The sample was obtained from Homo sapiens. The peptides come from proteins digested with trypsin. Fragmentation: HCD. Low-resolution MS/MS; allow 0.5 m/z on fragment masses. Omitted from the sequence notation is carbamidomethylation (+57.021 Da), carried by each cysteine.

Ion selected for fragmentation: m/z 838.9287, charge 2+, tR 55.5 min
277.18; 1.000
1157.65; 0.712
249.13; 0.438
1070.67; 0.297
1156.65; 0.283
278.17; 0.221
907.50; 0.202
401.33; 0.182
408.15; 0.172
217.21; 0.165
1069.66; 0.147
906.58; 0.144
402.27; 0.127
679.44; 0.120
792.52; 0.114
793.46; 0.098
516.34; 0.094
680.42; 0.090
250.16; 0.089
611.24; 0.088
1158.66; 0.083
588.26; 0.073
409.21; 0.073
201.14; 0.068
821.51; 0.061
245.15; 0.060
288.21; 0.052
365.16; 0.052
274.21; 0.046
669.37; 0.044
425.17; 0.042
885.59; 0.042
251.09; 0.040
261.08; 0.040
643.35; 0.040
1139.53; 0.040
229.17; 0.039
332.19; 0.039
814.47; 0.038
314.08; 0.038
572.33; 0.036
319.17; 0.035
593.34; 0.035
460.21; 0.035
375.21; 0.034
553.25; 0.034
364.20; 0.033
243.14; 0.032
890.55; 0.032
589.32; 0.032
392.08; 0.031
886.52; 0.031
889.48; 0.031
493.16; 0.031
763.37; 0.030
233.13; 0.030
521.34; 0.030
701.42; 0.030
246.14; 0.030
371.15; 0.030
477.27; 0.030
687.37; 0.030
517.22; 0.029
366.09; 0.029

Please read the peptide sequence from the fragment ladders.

Taking the precursor at m/z 838.9287 with its charge of 2+, we get a neutral mass of 1675.843 Da.

y ladder as read from the C-terminus, with water plus a proton (19.018) as the base:
y2 288.21: +269.19 = maybe L/I + R; order not shown
y3 401.33: +113.12 = L/I
y4 516.34: +115.01 = D
y5 679.44: +163.10 = Y
y6 792.52: +113.08 = L/I
y7 906.58: +114.06 = N
y8 1069.66: +163.08 = Y
y9 1156.65: +86.99 = S
Step from the last y ion to MH+: 520.20 = a stretch that the mass alone does not identify

b series read N-terminus first; origin at a proton (1.007):
b2 277.18: +276.17 = maybe E + F, or E + M(+15.99), or L/I + Y; order not shown
b3 408.15: +130.97 = M
b4 521.34: +113.19 = L/I

These singly charged ions give only part of the sequence: <gap 276.17>MLSYNLYDL<gap 269.19>. Read L as L or I.

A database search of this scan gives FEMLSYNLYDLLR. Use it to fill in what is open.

FE weighs 276.111, for the gap of 276.17.
LR weighs 269.185, for the gap of 269.19.
Total: 1675.828 Da calculated, 1675.843 Da from the precursor.

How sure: 0.90
Labelled peaks:
249.13 → a2
277.18 → b2
288.21 → y2
401.33 → y3
408.15 → b3
516.34 → y4
517.22 → y4 13C
521.34 → b4
679.44 → y5
792.52 → y6
889.48 → y7-NH3
906.58 → y7
1069.66 → y8
1139.53 → y9-NH3
1156.65 → y9